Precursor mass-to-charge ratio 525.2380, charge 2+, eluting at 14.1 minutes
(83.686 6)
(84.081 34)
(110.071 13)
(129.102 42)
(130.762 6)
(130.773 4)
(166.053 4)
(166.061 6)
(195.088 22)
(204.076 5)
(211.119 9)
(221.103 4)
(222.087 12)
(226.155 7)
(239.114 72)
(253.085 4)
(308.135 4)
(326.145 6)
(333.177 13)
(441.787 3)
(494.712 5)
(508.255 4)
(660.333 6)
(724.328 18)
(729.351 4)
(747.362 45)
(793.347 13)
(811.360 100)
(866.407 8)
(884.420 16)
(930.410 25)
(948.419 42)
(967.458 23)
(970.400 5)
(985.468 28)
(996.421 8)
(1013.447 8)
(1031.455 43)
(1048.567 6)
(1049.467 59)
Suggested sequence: THSTDRVSM(ox)
Confidence in the match: 99%
PTMs: oxidation on M9 | Formula: C40H68N14O17S | Intensity explained: 61% | Cleavages seen: 6 of 8 | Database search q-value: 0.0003 | Protein match: Palladin (PALLD, Q8WX93) | Protein's organism: Homo sapiens | Measured neutral mass: 1048.461 Da | Residues the ladder does not order: T4-D5, R6-V7
Marked peaks: 110.071 [immonium H] | 166.053 [y1] | 211.119 [a2] | 221.103 [b2-H2O] | 239.114 [b2] | 253.085 [y2] | 308.135 [b3-H2O] | 326.145 [b3] | 508.255 [y4] | 660.333 [y6-CH4SO] | 724.328 [y6] | 747.362 [y7-CH4SO] | 793.347 [y7-H2O] | 811.360 [y7] | 866.407 [b8-H2O] | 884.420 [b8] | 930.410 [y8-H2O] | 948.419 [y8] | 1049.467 [prec]

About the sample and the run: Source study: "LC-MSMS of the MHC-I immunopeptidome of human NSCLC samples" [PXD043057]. The biological source of the sample is Homo sapiens. Prep note: protease digestion skipped. The spectra were recorded on orbitrap.